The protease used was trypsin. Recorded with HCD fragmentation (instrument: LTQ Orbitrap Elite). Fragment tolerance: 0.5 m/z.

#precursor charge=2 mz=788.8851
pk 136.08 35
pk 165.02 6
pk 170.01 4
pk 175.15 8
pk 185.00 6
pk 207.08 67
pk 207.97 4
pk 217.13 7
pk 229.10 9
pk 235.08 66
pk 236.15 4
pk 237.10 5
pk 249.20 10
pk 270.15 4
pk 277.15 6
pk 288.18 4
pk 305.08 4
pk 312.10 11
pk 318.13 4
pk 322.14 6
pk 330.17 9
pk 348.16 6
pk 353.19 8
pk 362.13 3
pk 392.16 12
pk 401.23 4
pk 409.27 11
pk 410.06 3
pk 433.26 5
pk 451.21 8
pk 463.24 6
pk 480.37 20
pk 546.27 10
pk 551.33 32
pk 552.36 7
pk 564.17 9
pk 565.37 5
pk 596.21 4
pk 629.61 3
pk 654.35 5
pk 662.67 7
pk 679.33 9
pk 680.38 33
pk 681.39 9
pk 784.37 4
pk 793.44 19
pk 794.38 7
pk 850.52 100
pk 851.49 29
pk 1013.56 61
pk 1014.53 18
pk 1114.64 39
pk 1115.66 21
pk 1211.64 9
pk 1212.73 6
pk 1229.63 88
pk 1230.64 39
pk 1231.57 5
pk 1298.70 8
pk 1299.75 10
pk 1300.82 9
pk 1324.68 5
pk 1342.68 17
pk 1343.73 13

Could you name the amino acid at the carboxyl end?
Residue: arginine (R).

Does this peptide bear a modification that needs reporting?
No, none.

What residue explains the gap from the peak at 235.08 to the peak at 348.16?
Gap of 113.08 observed, consistent with residue mass 113.08 for leucine or isoleucine (L/I).

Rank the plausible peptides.
1. AYIDTYGLEAASFR	99%

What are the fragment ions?
Y immonium: 136.08
y1: 175.15
a2: 207.08
b2-H2O: 217.13
b2: 235.08
y2: 322.14
b3-H2O: 330.17
b3: 348.16
y3-NH3: 392.16
y3: 409.27
y4: 480.37
b5-H2O: 546.27
y5: 551.33
y5 M+1: 552.36
b5: 564.17
y6: 680.38
y6 M+1: 681.39
b7: 784.37
y7: 793.44
y7 M+1: 794.38
y8: 850.52
y8 M+1: 851.49
y9: 1013.56
y9 M+1: 1014.53
y10: 1114.64
y10 M+1: 1115.66
y11-H2O: 1211.64
y11-H2O M+1: 1212.73
y11: 1229.63
y11 M+1: 1230.64
y12-H2O: 1324.68
y12: 1342.68
y12 M+1: 1343.73

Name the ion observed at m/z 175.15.
That's y1 at m/z 175.15, in other words the last residue (R), charge 1+.

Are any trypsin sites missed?
The peptide contains none.

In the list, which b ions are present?
b2, b3, b5 and b7.